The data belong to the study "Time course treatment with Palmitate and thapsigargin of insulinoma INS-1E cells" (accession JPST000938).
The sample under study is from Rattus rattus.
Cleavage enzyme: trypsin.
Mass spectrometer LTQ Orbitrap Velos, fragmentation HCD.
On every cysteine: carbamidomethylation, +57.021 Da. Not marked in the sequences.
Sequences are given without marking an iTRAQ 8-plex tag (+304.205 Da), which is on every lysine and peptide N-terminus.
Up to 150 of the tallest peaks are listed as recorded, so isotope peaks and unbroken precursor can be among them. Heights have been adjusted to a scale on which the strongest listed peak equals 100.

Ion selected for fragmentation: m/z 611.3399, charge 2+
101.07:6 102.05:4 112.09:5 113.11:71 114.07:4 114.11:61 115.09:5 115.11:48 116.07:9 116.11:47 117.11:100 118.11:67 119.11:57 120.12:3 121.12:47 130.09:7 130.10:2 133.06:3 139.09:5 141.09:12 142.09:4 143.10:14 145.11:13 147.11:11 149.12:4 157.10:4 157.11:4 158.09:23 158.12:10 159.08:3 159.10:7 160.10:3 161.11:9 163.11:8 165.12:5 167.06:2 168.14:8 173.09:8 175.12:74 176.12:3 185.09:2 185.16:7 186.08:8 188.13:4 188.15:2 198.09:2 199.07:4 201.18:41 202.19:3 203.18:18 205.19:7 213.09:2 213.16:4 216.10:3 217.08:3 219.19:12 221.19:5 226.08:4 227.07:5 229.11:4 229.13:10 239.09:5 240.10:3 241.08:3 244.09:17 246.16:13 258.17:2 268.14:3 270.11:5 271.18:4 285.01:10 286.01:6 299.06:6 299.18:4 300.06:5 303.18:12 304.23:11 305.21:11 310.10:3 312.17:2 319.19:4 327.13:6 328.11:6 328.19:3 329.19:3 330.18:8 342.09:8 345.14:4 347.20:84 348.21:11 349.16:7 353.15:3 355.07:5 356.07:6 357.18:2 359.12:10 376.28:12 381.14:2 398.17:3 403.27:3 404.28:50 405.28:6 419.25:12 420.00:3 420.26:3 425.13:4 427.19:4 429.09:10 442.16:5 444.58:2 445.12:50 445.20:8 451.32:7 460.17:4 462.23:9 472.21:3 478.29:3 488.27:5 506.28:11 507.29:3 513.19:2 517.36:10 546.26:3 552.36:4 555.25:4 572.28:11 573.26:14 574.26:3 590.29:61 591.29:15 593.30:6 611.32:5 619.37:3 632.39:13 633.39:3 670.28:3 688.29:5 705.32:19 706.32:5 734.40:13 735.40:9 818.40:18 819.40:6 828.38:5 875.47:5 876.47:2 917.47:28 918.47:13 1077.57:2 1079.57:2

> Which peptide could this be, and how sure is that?
VIDQDTAR
Chance of being right: 99%
Next best: none

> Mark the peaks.
y1 175.12, y2 246.16, y3 347.20, y4 462.23, y5 590.29, y6 705.32, y7 818.40, b1 404.28, b2 517.36, b3 632.39, b5 875.47, y1-H2O 157.11, y1-NH3 158.09, y2-NH3 229.13, y3-H2O 329.19, y3-NH3 330.18, y4-NH3 445.20, y5-H2O 572.28, y5-NH3 573.26, y6-NH3 688.29, a1 376.28, int(TA) 173.09, int(DT-H2O) 199.07, int(DQ-CO) 216.10, int(DT) 217.08, int(ID) 229.11, int(DQ) 244.09, int(QDT-H2O) 327.13, int(QDT) 345.14, int(IDQ) 357.18, int(DQD) 359.12, int(DQDT) 460.17, int(IDQD) 472.21, immonium Q 101.07, immonium R-NH3 112.09, cleaved tag 305.21, tag reporter 113.11, tag reporter 114.11, tag reporter 115.11, tag reporter 116.11, tag reporter 117.11, tag reporter 118.11, tag reporter 119.11, tag reporter 120.12, tag reporter 121.12, y1 13C 176.12, y3 13C 348.21, b1 13C 405.28, y5-NH3 13C 574.26, y5 13C 591.29, b3 13C 633.39, y6 13C 706.32, y7 13C 819.40, b5 13C 876.47

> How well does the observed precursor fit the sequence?
We calculate m/z 611.3407, so the error is -1.2 ppm.